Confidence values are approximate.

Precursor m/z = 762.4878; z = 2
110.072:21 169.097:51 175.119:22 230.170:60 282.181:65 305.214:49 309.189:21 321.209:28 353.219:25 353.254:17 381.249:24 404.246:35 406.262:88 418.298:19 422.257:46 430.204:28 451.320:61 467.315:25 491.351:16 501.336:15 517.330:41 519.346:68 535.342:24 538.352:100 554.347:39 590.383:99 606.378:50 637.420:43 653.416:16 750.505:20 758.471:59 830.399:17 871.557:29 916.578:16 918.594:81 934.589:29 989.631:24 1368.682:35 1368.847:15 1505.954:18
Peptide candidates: no confident match
Observed mass: 1522.961 Da

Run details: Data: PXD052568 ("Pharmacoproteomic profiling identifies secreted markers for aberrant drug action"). This one is from Homo sapiens. Conditions of this sample: strain: HepaRG. The digesting enzyme was trypsin.